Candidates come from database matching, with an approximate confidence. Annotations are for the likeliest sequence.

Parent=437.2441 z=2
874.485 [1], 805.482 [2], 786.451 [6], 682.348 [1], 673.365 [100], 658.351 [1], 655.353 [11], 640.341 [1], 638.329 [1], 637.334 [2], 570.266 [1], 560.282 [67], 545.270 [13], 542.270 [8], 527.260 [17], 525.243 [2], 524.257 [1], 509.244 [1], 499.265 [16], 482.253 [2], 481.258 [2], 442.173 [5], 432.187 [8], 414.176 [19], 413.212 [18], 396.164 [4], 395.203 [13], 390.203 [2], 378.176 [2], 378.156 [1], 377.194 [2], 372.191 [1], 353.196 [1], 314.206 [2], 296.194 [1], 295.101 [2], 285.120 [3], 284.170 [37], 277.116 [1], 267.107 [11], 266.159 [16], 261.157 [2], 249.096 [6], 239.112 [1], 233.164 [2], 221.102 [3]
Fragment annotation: 673.365 = y5 | 560.282 = y4 | 284.170 = y2 | 414.176 = internal-FEH | 413.212 = y3 | 527.260 = internal-LFEH | 266.159 = y2-H2O | 395.203 = y3-H2O | 655.353 = y5-H2O | 267.107 = internal-EH | 542.270 = y4-H2O | 786.451 = y6 | 249.096 = internal-EH-H2O | 396.164 = internal-FEH-H2O | 261.157 = internal-LF | 233.164 = internal-LF-CO | 390.203 = internal-LFE | 314.206 = b3 | 239.112 = internal-EH-CO | 277.116 = internal-FE | 296.194 = b3-H2O | 372.191 = internal-LFE-H2O
First choice: SLLFEHK
Est. probability: 99%
Modifications: none
Elemental formula: C41H64N10O11
Mass error: -2.2 ppm
Cleavages seen: 5 of 6
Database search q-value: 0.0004
Organism: Caulobacter vibrioides

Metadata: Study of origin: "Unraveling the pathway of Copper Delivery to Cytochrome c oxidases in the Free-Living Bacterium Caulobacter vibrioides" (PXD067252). The sample was prepared from Caulobacter vibrioides NA1000. Sample details: strain: NA1000; material: whole cells. The sample was digested using trypsin. Data were collected on timsTOF Pro.